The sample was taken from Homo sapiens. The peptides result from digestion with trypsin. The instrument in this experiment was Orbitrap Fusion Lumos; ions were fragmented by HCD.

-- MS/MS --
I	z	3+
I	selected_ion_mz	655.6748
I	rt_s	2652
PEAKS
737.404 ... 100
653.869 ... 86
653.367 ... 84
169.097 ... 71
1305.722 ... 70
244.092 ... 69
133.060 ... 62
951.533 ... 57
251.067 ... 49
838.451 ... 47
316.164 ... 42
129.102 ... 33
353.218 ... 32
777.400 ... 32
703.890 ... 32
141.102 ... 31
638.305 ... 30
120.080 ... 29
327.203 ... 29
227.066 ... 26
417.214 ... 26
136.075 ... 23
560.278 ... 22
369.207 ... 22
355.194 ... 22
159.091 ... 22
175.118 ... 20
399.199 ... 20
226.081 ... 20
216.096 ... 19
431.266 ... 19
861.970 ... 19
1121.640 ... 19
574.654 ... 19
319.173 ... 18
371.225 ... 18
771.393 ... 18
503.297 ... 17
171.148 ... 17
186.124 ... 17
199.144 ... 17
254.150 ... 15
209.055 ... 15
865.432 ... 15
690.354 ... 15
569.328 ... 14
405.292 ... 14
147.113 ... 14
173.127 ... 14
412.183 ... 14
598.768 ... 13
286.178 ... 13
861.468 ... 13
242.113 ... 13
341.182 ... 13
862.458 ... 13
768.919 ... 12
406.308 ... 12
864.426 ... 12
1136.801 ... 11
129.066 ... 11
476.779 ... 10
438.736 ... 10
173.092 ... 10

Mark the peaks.
175.118 [y1 +R], 319.173 [y3 +GS], 503.297 [y5 +AL], 737.404 [y7 +PH], 369.207 [y7^2], 838.451 [y8 +T], 951.533 [y9 +L], 1121.640 [y11 +GI], 1305.722 [y13 +PS], 653.367 [y13^2], 703.890 [y14^2 +T], 861.468 [y17^2 +PAF], 244.092 [b2 +DQ], 412.183 [b4 +PA], 226.081 [b2-18], 227.066 [b2-17], 216.096 [a2], 141.102 [PA-28 internal], 169.097 [PA internal], 242.113 [PSG internal], 316.164 [PAF internal], 355.194 [PSGI internal], 371.225 [SGIL internal], 417.214 [PAFT internal], 569.328 [PSGILT internal], 120.080 [immonium F], 653.869 [y13^2 13C], 861.970 [y17^2 13C]

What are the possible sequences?
  DQPAFTPSGILTPHALGSR - very high